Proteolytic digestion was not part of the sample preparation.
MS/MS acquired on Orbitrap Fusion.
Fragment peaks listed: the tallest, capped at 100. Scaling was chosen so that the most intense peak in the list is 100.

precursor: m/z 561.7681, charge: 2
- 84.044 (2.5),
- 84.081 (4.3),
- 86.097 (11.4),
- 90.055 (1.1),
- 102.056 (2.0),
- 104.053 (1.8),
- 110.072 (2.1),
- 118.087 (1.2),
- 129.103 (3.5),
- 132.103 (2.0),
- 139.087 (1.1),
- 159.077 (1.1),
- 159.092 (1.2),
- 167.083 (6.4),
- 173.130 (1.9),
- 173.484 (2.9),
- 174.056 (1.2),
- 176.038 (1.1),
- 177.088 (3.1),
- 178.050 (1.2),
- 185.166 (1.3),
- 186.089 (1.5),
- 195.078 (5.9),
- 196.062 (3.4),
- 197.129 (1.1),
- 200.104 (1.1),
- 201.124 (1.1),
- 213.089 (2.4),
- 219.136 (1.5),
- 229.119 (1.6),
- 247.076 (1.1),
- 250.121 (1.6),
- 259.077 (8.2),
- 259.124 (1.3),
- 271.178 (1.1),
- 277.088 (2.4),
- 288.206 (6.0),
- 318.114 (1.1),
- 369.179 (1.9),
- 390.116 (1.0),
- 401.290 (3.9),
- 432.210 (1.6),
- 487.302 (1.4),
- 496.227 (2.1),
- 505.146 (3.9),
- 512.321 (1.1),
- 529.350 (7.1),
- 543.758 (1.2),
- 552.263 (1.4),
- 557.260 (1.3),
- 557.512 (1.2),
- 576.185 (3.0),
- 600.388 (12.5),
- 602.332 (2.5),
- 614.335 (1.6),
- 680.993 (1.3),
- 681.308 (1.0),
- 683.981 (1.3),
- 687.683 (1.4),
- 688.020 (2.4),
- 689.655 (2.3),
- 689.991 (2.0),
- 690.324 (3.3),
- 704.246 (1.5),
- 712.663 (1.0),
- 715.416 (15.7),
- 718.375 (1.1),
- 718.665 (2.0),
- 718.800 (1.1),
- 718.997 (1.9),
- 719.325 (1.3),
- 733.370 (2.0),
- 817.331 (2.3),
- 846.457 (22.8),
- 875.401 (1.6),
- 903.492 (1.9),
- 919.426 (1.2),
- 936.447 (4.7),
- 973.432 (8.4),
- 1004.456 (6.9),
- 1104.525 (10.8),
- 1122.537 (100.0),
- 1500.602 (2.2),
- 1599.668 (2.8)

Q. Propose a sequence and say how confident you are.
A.
1. EM[Oxidation]MDAQLRL - 99%

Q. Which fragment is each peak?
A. 84.044 = imm E-H2O, 86.097 = imm L/I, 102.056 = a1+, 104.053 = imm M, 132.103 = y1+, 213.089 = b2-CH4SO+, 259.077 = b2-H2O+, 271.178 = y2-NH3+, 277.088 = b2+, 288.206 = y2+, 318.114 = internal MDA, 390.116 = b3-H2O+, 401.290 = y3+, 496.227 = b8++, 505.146 = b4-H2O+, 512.321 = y4-NH3+, 529.350 = y4+, 576.185 = b5-H2O+, 600.388 = y5+, 704.246 = b6-H2O+, 715.416 = y6+, 817.331 = b7-H2O+, 846.457 = y7+, 973.432 = b8-H2O+, 1122.537 = p+

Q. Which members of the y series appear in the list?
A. y1, y2, y3, y4, y5, y6 and y7.